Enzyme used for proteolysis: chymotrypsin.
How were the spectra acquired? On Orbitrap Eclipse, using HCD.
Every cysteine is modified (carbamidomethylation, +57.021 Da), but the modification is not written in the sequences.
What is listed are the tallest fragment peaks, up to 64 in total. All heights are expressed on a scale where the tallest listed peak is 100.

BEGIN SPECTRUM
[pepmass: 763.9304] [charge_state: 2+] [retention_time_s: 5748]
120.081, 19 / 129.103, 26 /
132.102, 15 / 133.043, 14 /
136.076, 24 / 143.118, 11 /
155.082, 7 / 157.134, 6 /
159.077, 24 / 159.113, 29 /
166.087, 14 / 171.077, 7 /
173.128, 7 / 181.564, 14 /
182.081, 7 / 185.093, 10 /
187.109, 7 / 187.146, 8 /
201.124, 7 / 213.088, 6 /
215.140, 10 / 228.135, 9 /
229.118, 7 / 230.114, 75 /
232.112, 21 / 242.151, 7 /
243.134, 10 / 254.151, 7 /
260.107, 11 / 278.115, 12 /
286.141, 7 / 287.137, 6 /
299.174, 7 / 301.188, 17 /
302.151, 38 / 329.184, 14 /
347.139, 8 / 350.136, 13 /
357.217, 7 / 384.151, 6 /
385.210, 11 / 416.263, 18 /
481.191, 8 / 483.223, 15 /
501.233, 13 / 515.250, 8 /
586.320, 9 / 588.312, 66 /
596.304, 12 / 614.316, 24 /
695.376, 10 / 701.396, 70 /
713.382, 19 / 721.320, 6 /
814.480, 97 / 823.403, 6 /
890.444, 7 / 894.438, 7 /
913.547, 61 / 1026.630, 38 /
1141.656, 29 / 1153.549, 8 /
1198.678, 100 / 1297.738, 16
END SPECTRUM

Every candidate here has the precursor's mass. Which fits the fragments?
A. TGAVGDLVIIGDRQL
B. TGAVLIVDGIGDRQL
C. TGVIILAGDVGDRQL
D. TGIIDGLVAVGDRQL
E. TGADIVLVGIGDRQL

Which one? A, TGAVGDLVIIGDRQL.

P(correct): 0.99
Explained peaks:
132.102  y1 +L
416.263  y3 +RQ
588.312  y5 +GD
701.396  y6 +I
814.480  y7 +I
913.547  y8 +V
1026.630  y9 +L
1141.656  y10 +D
1198.678  y11 +G
1297.738  y12 +V
159.077  b2 +TG
230.114  b3 +A
329.184  b4 +V
501.233  b6 +GD
614.316  b7 +L
713.382  b8 +V
242.151  y2-H2O
243.134  y2-NH3
483.223  b6-H2O
596.304  b7-H2O
695.376  b8-H2O
301.188  a4
586.320  a7
201.124  internal-DL-CO
228.135  internal-GAV
229.118  internal-DL
286.141  internal-GDL
385.210  internal-VGDL